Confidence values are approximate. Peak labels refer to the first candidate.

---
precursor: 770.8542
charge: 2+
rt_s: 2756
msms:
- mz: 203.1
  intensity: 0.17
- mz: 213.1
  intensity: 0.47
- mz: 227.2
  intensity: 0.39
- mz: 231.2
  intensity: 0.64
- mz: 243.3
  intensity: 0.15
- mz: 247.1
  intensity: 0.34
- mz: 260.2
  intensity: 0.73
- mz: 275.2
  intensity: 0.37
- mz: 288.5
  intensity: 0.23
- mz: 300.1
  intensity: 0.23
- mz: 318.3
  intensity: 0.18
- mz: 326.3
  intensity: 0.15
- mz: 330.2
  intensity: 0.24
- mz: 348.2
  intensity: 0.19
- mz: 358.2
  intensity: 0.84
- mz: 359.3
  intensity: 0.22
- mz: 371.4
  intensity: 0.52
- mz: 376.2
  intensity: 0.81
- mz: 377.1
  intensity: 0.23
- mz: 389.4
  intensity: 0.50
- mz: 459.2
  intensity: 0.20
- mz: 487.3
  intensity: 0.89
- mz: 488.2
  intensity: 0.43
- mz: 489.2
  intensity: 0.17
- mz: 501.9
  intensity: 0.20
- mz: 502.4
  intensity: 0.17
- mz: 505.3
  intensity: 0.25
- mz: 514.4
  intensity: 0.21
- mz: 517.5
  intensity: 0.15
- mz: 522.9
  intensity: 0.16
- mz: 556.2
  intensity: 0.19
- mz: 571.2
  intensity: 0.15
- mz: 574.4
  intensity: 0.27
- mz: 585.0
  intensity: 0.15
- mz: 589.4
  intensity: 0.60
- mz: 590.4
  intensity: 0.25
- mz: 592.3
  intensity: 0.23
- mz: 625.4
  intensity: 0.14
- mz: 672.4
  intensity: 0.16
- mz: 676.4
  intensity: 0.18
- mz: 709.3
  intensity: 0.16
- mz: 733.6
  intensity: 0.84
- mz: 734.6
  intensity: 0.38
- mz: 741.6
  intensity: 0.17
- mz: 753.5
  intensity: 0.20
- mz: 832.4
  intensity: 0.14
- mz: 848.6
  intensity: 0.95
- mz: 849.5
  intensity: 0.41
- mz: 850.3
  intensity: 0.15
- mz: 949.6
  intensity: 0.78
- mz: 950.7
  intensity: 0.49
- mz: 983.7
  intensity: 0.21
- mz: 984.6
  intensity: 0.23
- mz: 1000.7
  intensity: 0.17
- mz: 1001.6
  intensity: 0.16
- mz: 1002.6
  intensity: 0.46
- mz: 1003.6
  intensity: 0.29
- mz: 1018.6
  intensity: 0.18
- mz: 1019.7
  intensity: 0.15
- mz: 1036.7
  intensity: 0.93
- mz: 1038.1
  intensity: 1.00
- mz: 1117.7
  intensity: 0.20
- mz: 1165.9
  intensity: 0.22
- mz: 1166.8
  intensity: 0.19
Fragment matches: y2 +IK = 260.2, y3 +E = 389.4, y4 +I = 502.4, y5 +S = 589.4, y7 +GS = 733.6, y8 +D = 848.6, y9 +T = 949.6, y10 +S = 1036.7, y11 +E = 1165.9, b2 +(-17.03)-QY = 275.2, b3 +T = 376.2, b4 +E = 505.3, b5 +S = 592.3, y2-17 = 243.3, y10-18 = 1018.6, b3-18 = 358.2, b4-18 = 487.3, b5-18 = 574.4, a2 = 247.1, a3 = 348.2, y6 or b6-17 = 676.4, b3 13C = 377.1, y5 13C = 590.4, y7 13C = 734.6, y8 13C = 849.5, y9 13C = 950.7, y11 13C = 1166.8
Ranking: {"(-17.03)-QYTESTDGSSIEIK": "confident"}
Molecular formula: C65H101N15O28
Calculated monoisotopic mass: 1539.6940 Da
Mass error: -0.1 ppm
Share of listed intensity explained: 57%
Source protein: Probable alpha,alpha-trehalose-phosphate synthase [UDP-forming] 7 (TPS7, Q9LMI0)
Protein positions: 685-698
Measured neutral mass: 1539.694 Da

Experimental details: The sample material stems from Arabidopsis thaliana. Sample conditions: genotype: DCS4 overexpression (Flag tag); treatment: immunoprecipitation bait DCS4 (Flag tag). enzyme=trypsin. The measurements used Orbitrap Fusion as the mass spectrometer and HCD for fragmentation. Fragment masses are of low resolution, good to about 0.5 m/z.